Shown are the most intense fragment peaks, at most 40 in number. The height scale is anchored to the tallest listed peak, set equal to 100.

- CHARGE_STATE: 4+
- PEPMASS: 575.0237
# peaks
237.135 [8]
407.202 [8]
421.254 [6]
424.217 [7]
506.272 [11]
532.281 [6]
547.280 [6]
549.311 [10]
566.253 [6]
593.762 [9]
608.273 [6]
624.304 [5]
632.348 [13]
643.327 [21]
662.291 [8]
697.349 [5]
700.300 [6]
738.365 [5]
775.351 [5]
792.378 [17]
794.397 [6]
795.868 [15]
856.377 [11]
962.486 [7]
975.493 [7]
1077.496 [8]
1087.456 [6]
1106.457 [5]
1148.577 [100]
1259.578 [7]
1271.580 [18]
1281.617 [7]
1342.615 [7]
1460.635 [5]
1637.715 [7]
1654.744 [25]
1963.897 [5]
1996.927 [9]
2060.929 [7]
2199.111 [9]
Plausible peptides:
1. HVPTAHPPHHC[Carbamidomethyl]AVC[Carbamidomethyl]M[Oxidation]QFVR (99%)
PTMs: carbamidomethylation on C11, carbamidomethylation on C14 and oxidation on M15
Error: +4.0 ppm
Explained intensity: 54%
Bond coverage: 12 of 18
Protein's organism: Mus musculus
Stretches of unproven order: H1-V2, T4-A5, C14-M15, F17-R19
Ions assigned:
- 421.254: y3+
- 549.311: y4+
- 856.377: y6+
- 593.762: y9++
- 662.291: y10++
- 1460.635: y11+
- 1654.744: y13+
- 1963.897: y16+
- 2060.929: y17+
- 237.135: b2+
- 506.272: b5+
- 643.327: b6+
- 1271.580: b11+
- 1342.615: b12+
- 532.281: y4-NH3+
- 632.348: y5-CH4SO+
- 792.378: y6-CH4SO+
- 962.486: y8-CH4SO+
- 1259.578: y10-CH4SO+
- 1637.715: y13-NH3+
- 1996.927: y17-CH4SO+
- 547.280: b10-H2O++
- 407.202: PTAH internal
- 700.300: PPHHC[Carbamidomethyl]A internal

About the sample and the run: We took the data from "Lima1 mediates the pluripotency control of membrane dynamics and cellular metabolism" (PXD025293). This one is from Mus musculus. The digest was prepared with trypsin. Instrument | timsTOF Pro. Fragment m/z values are singly charged equivalents where a charge could be assigned, and as recorded otherwise.